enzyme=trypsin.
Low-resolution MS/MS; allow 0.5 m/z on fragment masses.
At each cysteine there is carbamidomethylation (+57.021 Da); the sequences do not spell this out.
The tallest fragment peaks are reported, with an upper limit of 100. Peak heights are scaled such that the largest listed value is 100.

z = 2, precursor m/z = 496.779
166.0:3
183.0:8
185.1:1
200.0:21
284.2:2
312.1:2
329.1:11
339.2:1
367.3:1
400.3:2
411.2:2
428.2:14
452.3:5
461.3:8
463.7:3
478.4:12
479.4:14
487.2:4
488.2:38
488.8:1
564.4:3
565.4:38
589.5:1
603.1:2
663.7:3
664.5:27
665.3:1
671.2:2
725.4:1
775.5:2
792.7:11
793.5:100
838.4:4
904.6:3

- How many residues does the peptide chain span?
  9 residues long.

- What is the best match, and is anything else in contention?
  AQEVPEAIK[+8.0142], almost certain, 99%

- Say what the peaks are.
  y7: 793.5
precursor-H2O²⁺: 488.2
y5: 565.4
y6: 664.5
b2: 200.0
b4: 428.2
b3: 329.1
b2-NH3: 183.0
y8²⁺: 461.3
y8-H2O²⁺: 452.3
b8: 838.4
y8-NH3: 904.6
b3-NH3: 312.1
b4-NH3: 411.2
y6 M+1: 665.3
b7: 725.4

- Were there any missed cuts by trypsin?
  Missed cleavages: none.

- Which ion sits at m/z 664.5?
  The ion y6 accounts for m/z 664.5: the last 6 residues (VPEAIK), charge 1+.